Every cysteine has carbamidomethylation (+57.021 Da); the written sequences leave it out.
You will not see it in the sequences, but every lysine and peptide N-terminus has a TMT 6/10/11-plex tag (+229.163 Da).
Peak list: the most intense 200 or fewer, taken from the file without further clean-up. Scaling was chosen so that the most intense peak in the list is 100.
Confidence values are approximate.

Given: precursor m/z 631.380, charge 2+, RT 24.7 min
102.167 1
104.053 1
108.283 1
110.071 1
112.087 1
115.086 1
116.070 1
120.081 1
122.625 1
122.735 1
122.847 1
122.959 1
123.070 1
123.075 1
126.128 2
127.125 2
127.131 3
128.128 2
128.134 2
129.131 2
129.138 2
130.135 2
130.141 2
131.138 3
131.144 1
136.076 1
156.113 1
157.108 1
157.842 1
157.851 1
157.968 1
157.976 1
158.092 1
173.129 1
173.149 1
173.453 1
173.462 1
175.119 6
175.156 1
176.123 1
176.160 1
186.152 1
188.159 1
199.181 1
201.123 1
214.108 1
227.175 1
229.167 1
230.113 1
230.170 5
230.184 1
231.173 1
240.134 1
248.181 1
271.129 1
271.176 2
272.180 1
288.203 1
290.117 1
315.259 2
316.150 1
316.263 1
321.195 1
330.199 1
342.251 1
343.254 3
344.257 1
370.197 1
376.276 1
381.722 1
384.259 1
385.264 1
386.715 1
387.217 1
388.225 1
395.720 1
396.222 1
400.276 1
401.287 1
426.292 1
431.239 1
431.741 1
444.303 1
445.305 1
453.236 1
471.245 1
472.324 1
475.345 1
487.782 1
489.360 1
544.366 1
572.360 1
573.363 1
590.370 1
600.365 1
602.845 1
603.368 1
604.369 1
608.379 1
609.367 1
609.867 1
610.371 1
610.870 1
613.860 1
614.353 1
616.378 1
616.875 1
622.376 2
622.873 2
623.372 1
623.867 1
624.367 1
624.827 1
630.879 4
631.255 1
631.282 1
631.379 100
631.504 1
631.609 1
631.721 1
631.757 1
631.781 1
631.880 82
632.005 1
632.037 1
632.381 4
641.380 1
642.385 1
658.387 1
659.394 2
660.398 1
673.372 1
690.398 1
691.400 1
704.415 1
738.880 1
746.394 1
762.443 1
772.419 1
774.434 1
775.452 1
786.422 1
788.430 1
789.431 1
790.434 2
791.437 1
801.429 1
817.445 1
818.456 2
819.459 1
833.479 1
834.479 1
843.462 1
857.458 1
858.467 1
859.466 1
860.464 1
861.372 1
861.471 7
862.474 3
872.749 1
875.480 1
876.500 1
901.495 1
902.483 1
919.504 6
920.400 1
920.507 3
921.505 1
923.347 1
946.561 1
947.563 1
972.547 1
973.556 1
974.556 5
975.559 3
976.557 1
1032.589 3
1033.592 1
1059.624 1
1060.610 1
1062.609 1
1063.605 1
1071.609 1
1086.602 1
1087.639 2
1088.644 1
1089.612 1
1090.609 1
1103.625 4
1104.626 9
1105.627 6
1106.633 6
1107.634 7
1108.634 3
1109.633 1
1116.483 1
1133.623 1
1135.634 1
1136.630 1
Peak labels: 175.12 y_1+ +R, 288.20 y_2+ +I, 401.29 y_3+ +I, 472.32 y_4+ +A, 603.37 y_5+ +M, 690.40 y_6+ +S, 818.46 y_7+ +Q, 919.50 y_8+ +T, 343.25 b_1+ +L, 444.30 b_2+ +T, 572.36 b_3+ +Q, 659.39 b_4+ +S, 790.43 b_5+ +M, 861.47 b_6+ +A, 974.56 b_7+ +I, 1087.64 b_8+ +I, 157.11 y_1-H2O+, 158.09 y_1-NH3+, 271.18 y_2-NH3+, 384.26 y_3-NH3+, 673.37 y_6-NH3+, 801.43 y_7-NH3+, 901.50 y_8-H2O+, 902.48 y_8-NH3+, 426.29 b_2-H2O+, 641.38 b_4-H2O+, 772.42 b_5-H2O+, 843.46 b_6-H2O+, 315.26 a_1+, 544.37 a_3+, 762.44 a_5+, 833.48 a_6+, 946.56 a_7+, 622.38 precursor-H2O++, 631.38 precursor++, 199.18 int II-CO, 227.18 int II, 230.11 int TQ, 290.12 int SMA, 104.05 imm(M), 112.09 imm(R-NH3), 230.17 tag ion, 126.13 tag reporter, 127.13 tag reporter, 127.13 tag reporter, 128.13 tag reporter, 128.13 tag reporter, 129.13 tag reporter, 129.14 tag reporter, 130.14 tag reporter, 130.14 tag reporter, 131.14 tag reporter, 131.14 tag reporter, 176.12 y_1+ iso1, 231.17 tag ion iso1, 272.18 y_2-NH3+ iso1, 316.26 a_1+ iso1, 344.26 b_1+ iso1, 385.26 y_3-NH3+ iso1, 445.31 b_2+ iso1, 573.36 b_3+ iso1, 604.37 y_5+ iso1, 622.87 precursor-H2O++ iso1, 623.37 precursor-H2O++ iso2, 642.39 b_4-H2O+ iso1, 660.40 b_4+ iso1, 691.40 y_6+ iso1, 791.44 b_5+ iso1, 819.46 y_7+ iso1, 834.48 a_6+ iso1, 862.47 b_6+ iso1, 920.51 y_8+ iso1, 921.51 y_8+ iso2, 947.56 a_7+ iso1, 975.56 b_7+ iso1, 976.56 b_7+ iso2, 1088.64 b_8+ iso1
Ranking: {"LTQSMAIIR": 0.99}
Modifications: only the fixed ones; Monoisotopic mass: 1260.7427 Da; Share of listed intensity explained: 55%; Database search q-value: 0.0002; Protein: Glutathione S-transferase class-mu 26 kDa isozyme (P08515); Taxon: Schistosoma japonicum; Neutral mass: 1260.745 Da

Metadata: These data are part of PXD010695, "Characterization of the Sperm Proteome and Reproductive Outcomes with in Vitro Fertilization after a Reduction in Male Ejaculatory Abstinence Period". In terms of species, the sample is from Homo sapiens. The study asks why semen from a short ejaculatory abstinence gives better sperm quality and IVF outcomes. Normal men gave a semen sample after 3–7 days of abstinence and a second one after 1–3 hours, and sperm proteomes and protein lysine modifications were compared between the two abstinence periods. Sample conditions: material: sperm from semen; clinical group: normal. enzyme=trypsin. Mass spectrometer: Orbitrap Fusion. Fragmentation method: HCD.